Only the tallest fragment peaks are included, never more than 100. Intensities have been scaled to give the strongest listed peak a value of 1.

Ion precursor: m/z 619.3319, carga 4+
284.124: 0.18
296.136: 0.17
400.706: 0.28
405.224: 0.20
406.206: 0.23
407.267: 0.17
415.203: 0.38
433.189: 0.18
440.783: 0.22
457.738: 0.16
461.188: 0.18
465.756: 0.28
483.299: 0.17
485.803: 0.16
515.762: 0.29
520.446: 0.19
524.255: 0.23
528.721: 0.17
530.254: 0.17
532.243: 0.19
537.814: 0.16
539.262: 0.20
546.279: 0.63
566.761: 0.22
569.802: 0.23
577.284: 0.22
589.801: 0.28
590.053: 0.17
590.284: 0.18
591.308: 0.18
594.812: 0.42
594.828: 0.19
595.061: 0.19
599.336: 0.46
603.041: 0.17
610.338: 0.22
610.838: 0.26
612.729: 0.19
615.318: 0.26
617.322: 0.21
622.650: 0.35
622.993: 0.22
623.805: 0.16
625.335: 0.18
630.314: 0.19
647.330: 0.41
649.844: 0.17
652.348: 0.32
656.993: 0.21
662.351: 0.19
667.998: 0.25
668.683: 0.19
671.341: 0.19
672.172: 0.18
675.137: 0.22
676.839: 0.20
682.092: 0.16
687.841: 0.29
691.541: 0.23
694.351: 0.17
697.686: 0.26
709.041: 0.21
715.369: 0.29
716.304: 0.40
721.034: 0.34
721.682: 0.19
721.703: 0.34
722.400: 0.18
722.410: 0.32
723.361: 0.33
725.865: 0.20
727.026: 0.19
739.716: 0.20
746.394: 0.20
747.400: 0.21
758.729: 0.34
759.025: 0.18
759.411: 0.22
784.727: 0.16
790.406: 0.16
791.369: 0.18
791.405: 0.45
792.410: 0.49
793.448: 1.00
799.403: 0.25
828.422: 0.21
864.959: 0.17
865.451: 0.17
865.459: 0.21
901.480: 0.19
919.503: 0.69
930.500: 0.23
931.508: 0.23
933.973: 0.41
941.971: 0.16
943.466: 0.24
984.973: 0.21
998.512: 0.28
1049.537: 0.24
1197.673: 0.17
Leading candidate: VTLASHHPADFTPAVHASLDKFL
Match probability: 50%
Could also be: VTLASHHPADFTPAVHASLDKFI (50%)
Measured neutral mass: 2473.298 Da
Fragment annotation under the best match:
m/z 284.124: int PAD
m/z 296.136: int ASH
m/z 405.224: int PAVH
m/z 407.267: y3
m/z 465.756: y8++
m/z 532.243: int PADFT
m/z 599.336: y11++
m/z 622.650: y17+++
m/z 630.314: b12-H2O++
m/z 687.841: b13++
m/z 721.034: y20+++
m/z 722.410: y6
m/z 723.361: b14++
m/z 746.394: b7
m/z 758.729: y21+++
m/z 792.410: y22+++
m/z 793.448: y7
m/z 864.959: y16++
m/z 865.459: y16++ isotope
m/z 930.500: y8
m/z 931.508: y8 isotope
m/z 1197.673: y11

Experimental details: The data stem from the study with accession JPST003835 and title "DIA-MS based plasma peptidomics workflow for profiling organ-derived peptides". Source species: Mus musculus. Sample conditions: material: liver; extract: endogenous peptide extract. Undigested sample; no protease applied. Instrument: timsTOF HT.